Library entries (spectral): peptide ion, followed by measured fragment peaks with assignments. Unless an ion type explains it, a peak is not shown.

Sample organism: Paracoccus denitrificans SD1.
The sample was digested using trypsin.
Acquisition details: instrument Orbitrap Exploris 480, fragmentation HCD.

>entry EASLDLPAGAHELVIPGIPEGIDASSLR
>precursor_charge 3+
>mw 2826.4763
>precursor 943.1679
      m/z    Height       Ion
  199.108        44 internal PE-28
  201.086        39        b2
  227.103        60 internal PE
  229.119        23 internal LD
  268.165       155 internal IPG
  270.108        52     b3-18
  284.124        35 internal PEG
  288.118        42        b3
  300.154        12 internal EGI
  316.150        50 internal SLD
  383.192        25     b4-18
  397.212        19 internal DLPA
  434.214        13 internal PAGAH
  498.219        98     b5-18
  516.231        58        b5
  522.769       411    y10^2+
  533.305       115        y5
  563.253        40 internal PAGAHE
  579.308        30    y11^2+
  611.303        41     b6-18
  629.308        29        b6
  648.333       112        y6
  652.831        26    b13^2+
  656.347       140    y13^2+
  693.357        24 b14-18^2+
  702.365        39    b14^2+
  712.891        24    y14^2+
  713.394        25 y14^2+ iso1
  761.416        24        y7
  779.397        24     b8-18
  818.435       195        y8
  929.458        12     y9-18
  947.478        78        y9
 1026.521        26    y10-18
 1042.560        37 y21-18^2+
 1044.531       999       y10
 1062.530        12       b11
 1100.089        39    y22^2+
 1100.597        59 y22^2+ iso1
 1157.620        37       y11
 1173.552        13    b12-18
 1191.567        23       b12
 1192.566        26  b12 iso1
 1214.639        90       y12
 1286.642        24    b13-18
 1287.639        33 b13-18 iso1
 1304.648        49       b13
 1305.644        52  b13 iso1
 1311.692       493       y13
 1385.716        62    b14-18
 1403.716       190       b14
 1424.780        46       y14
 1498.791        55    b15-18
 1516.801       250       b15
 1523.826        13       y15
 1670.879        12       b17
 1765.949        21       y17
 1783.966        68       b18
END
How sure: 0.99

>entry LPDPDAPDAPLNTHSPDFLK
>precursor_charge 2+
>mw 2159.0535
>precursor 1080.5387
      m/z    Height       Ion
  183.149       152        a2
  211.143        45        b2
  213.087       419 internal PD
  284.124       311 internal PDA
  326.171       278        b3
  328.111        66 internal DPD
  397.208        78 internal DAPL
  407.265       234        y3
  425.164       170 internal PDPD
  496.203       398 internal PDPDA
  520.238        61     b5-18
  538.250       350        b5
  567.242        57 internal PDAPDA
  581.293       236        a6
  609.287       565        b6
  619.344       595        y5
  706.375       240        y6
  776.396       285    y14^2+
  803.397        41 y15-17^2+
  811.912       356    y15^2+
  821.366       273        b8
  843.438       200        y7
  892.406       195        b9
  908.941        90 y17-18^2+
  917.953       845    y17^2+
  944.489        65        y8
  950.932        61    b18^2+
  975.476       139    y18^2+
 1007.482        72    b19^2+
 1023.998       158    y19^2+
 1058.521        92        y9
 1071.532       207 precursor-18^2+
 1072.023       397 precursor-17^2+
 1268.667       528       y11
 1339.699       428       y12
 1454.729       140       y13
 1534.758        49    y14-17
 1541.720       164       b15
 1551.783       999       y14
 1622.808       299       y15
 1737.826        60       y16
 1834.904        61       y17
 1949.933        72       y18
END
How sure: 0.99